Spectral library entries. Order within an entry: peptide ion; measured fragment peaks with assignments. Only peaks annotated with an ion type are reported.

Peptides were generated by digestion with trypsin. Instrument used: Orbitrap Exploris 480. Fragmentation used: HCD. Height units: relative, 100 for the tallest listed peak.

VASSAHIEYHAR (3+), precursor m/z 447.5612
102.055 10 imm(E)
110.071 44 imm(H)
136.075 10 imm(Y)
143.118 69 a2
159.077 5 int AS
171.112 41 b2
175.119 27 y1
209.104 7 int AH
246.155 7 y2
251.150 7 int HI
296.134 5 int SAH
383.166 17 int SSAH
383.218 7 y3
390.859 5 y10^3+
463.234 47 y7^2+
498.753 16 y8^2+
542.270 21 y9^2+
546.277 21 y4
576.784 8 y10-H2O^2+
577.276 5 y10-NH3^2+
585.785 100 y10^2+
612.295 22 y11-H2O^2+
621.303 98 y11^2+
675.318 57 y5
788.402 62 y6
925.466 22 y7
Confidence: high, 99%

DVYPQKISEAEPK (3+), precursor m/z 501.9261
101.071 13 imm(Q)
129.102 61 y1-H2O
130.086 9 y1-NH3
136.075 86 imm(Y)
147.113 32 y1
187.107 100 y3^2+
215.101 24 b2
244.165 48 y2
354.214 9 int PQK
506.771 11 y9-NH3^2+
563.807 56 y10^2+
645.340 30 y11^2+
660.316 29 y6
773.404 16 y7
901.494 23 y8
Confidence: high, 99%

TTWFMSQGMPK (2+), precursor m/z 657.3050
104.053 83 imm(M)
120.081 50 imm(F)
129.102 100 y1-H2O
130.086 29 y1-NH3
147.113 43 y1
159.091 52 imm(W)
244.165 41 y2
647.318 16 y6
778.359 32 y7
925.425 37 y8
1111.504 19 y9
Confidence: high, 99%

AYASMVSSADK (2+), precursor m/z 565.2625
104.053 4 imm(M)
129.102 23 y1-H2O
130.086 3 y1-NH3
136.075 68 imm(Y)
147.113 8 y1
159.076 4 int AS
207.112 100 a2
235.107 55 b2
262.139 4 y2
306.145 8 b3
420.208 7 y4
507.240 21 y5
606.308 20 y6
737.348 17 y7
824.380 50 y8
877.408 8 y9-H2O
895.417 79 y9
Confidence: high, 99%